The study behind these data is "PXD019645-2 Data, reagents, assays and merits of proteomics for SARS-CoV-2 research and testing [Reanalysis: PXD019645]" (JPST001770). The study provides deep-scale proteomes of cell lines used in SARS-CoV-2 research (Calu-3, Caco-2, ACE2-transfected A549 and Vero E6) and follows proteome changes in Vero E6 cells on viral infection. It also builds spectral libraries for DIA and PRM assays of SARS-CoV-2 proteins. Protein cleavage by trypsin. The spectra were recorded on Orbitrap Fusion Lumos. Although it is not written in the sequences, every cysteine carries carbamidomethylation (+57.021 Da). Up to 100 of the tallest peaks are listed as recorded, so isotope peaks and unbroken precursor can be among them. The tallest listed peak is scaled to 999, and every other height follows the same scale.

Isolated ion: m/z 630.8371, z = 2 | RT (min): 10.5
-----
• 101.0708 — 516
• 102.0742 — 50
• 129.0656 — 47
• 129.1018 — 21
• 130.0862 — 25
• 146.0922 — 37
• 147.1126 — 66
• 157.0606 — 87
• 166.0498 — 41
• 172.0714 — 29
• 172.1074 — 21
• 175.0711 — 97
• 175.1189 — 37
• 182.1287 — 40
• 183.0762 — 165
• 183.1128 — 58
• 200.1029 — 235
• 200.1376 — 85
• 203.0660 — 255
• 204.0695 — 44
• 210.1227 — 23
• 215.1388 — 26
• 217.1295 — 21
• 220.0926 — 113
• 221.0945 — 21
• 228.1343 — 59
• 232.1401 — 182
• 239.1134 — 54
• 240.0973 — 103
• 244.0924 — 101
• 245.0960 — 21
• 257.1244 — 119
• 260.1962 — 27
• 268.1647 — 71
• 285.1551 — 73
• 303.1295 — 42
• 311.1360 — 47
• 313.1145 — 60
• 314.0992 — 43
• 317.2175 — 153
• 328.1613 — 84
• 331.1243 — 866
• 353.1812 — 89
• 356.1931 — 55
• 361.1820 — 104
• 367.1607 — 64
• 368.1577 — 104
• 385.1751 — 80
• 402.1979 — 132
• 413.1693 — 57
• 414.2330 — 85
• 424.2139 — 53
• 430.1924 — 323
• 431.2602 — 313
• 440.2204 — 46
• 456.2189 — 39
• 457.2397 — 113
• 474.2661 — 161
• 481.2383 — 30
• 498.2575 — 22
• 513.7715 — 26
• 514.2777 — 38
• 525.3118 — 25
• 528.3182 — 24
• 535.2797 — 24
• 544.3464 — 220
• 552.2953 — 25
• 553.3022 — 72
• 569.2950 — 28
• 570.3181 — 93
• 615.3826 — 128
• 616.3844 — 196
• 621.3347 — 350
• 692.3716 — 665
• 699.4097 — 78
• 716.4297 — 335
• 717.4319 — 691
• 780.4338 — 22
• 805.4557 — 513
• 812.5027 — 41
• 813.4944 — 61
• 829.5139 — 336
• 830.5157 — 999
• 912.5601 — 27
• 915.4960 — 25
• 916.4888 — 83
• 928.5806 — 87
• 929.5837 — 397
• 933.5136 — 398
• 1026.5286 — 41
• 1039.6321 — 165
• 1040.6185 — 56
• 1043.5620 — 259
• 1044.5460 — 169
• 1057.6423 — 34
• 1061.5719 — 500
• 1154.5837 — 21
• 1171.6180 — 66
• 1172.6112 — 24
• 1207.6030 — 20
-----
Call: AQQQLAFLEGR
Assignment confidence: high
Other candidates: none close
Modified residues: none
Chemical formula: C55H89N17O17
Backbone bonds with an ion: 9 of 10
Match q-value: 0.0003
Fragment assignments: 101.0708 -> immonium Q | 102.0742 -> immonium Q 13C | 172.1074 -> a2 | 175.1189 -> y1 | 183.0762 -> b2-NH3 | 200.1029 -> b2 | 232.1401 -> y2 | 311.1360 -> b3-NH3 | 328.1613 -> b3 | 361.1820 -> y3 | 456.2189 -> b4 | 457.2397 -> y4-NH3 | 474.2661 -> y4 | 621.3347 -> y5 | 692.3716 -> y6 | 805.4557 -> y7 | 915.4960 -> y8-H2O | 916.4888 -> y8-NH3 | 933.5136 -> y8 | 1043.5620 -> y9-H2O | 1044.5460 -> y9-NH3 | 1061.5719 -> y9 | 1171.6180 -> y10-H2O | 1172.6112 -> y10-H2O 13C
Apparently also in the isolation window: SDQVITAINGIK, charge 2, m/z 629.85; its peaks: 147.1126 -> y1 | 203.0660 -> b2 | 260.1962 -> y2 | 317.2175 -> y3 | 331.1243 -> b3 | 430.1924 -> b4 | 431.2602 -> y4 | 544.3464 -> y5 | 615.3826 -> y6 | 716.4297 -> y7 | 829.5139 -> y8 | 928.5806 -> y9